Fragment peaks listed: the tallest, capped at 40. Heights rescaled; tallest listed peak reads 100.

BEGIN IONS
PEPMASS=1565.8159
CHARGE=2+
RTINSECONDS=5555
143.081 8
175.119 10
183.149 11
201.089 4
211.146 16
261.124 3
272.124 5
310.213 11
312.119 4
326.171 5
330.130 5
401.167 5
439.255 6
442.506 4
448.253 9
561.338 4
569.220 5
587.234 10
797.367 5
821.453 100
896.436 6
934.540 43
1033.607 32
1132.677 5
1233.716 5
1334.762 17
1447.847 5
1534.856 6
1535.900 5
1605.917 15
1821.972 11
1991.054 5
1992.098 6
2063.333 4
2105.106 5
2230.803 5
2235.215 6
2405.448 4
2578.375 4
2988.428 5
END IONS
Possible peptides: {"AAEEADPLVENGLSEASITTVVLPYITTAR": "99%"}
Modified residues: none
Chemical formula: C137H224N34O49
Theoretical neutral mass: 3129.6081 Da
Matched intensity: 90%
Bonds covered: 20 of 29
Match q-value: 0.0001
Precursor neutral mass: 3129.617 Da
Residues the ladder does not order: A5-D6, P7-L8, E10-N11, G12-L13, S14-E15, P24-Y25, T27-A29
Ion assignments: 143.081: b2; 175.119: y1; 183.149: int PL-CO; 201.089: int AE; 211.146: int PL; 261.124: int PY; 272.124: b3; 310.213: int PLV; 312.119: int AEE-H2O; 326.171: int DPL; 330.130: int AEE; 401.167: b4; 439.255: int PLVE; 448.253: y4; 561.338: y5; 569.220: b6-H2O; 587.234: b6; 797.367: b8; 821.453: y7; 896.436: b9; 934.540: y8; 1033.607: y9; 1132.677: y10; 1233.716: y11; 1334.762: y12; 1447.847: y13; 1534.856: y14; 1605.917: y15; 1821.972: y17; 1992.098: y19; 2235.215: y21

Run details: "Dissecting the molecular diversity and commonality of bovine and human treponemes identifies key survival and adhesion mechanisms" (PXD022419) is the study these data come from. Conditions of this sample: organism: Treponema sp. T19; material: cell pellet. enzyme=trypsin. The instrument used was Q Exactive.